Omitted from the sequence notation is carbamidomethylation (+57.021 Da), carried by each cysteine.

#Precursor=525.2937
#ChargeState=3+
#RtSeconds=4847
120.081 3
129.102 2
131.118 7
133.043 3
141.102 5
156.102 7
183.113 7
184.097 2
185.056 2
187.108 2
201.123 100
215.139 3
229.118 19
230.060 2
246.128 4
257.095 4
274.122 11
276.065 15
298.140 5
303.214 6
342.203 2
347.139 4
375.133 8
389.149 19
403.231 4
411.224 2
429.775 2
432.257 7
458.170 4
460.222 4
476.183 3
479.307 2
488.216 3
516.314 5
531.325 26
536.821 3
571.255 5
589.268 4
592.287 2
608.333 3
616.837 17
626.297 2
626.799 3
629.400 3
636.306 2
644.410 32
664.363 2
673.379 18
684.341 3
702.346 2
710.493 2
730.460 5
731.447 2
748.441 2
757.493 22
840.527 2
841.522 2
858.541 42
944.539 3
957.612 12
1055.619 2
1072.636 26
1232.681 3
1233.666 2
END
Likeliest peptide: DILCDVTLIVERK, 99%
Monoisotopic mass: 1572.8545 Da; Matched intensity: 78%; Source protein: Transcription regulator protein BACH2 (BACH2, Q9BYV9); Residues whose order the peaks leave open: D1-I2, R12-K13
Fragment annotation: y(1)-H2O+ = 129.102, C(cam) immonium = 133.043, a(2)+ = 201.123, internal TL = 215.139, b(2)+ = 229.118, internal LC-CO = 246.128, internal LC = 274.122, internal CD = 276.065, y(2)+ = 303.214, b(3)+ = 342.203, internal CDV = 375.133, internal LCD = 389.149, y(7)++ = 429.775, y(3)+ = 432.257, internal CDVT = 476.183, y(8)++ = 479.307, internal LCDV = 488.216, y(4)+ = 531.325, y(9)++ = 536.821, y(10)++ = 616.837, y(5)+ = 644.410, y(11)++ = 673.379, y(6)+ = 757.493, y(7)-H2O+ = 840.527, y(7)-NH3+ = 841.522, y(7)+ = 858.541, y(8)+ = 957.612, y(9)-NH3+ = 1055.619, y(9)+ = 1072.636

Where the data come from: Organism(s): Homo sapiens. Sample conditions: strain: U2OS; treatment: hydroxyurea; time: 24 h; extract: His10-SUMO-2 conjugate purification (denaturing). The protein sample was treated with trypsin for digestion. Which fragmentation method? HCD.